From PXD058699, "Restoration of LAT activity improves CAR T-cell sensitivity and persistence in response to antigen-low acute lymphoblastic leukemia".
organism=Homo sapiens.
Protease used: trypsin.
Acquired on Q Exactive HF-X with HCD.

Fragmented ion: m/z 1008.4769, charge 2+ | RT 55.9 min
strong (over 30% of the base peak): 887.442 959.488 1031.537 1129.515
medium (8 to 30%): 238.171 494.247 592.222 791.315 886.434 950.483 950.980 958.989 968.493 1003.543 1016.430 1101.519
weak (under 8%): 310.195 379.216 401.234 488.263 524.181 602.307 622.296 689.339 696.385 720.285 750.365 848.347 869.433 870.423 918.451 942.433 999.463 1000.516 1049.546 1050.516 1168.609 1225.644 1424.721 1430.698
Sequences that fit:
  R[Label:13C(6)]FS[Phospho]DQAGPAIPTSNSYSK[Label:2H(4)] (secure)
Modifications: a heavy SILAC label on R1, phosphorylation on S3 and a SILAC label on K18
Intensity explained: 80%
Backbone bonds with an ion: 12 of 17
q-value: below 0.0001
Taxon: Homo sapiens
Order taken from the database: R1-F2, S3-D4, P8-A9, P11-T12, S17-K18
Fragment assignments: {"y2": 238.171, "b2": 310.195, "b3-H3PO4": 379.216, "y3": 401.234, "y4": 488.263, "b4-H3PO4": 494.247, "b4": 592.222, "y5": 602.307, "b5-H3PO4": 622.296, "y6": 689.339, "b5": 720.285, "b7-H3PO4": 750.365, "b6": 791.315, "b7": 848.347, "y8-H2O": 869.433, "y8-NH3": 870.423, "y8": 887.442, "b9-H3PO4": 918.451, "precursor-H3PO4^2": 959.488, "precursor-H2O^2": 999.463, "y9": 1000.516, "b9": 1016.430, "b10-H3PO4": 1031.537, "a10": 1101.519, "b10": 1129.515, "y11": 1168.609, "y12": 1225.644, "y14": 1424.721, "b14-H3PO4": 1430.698}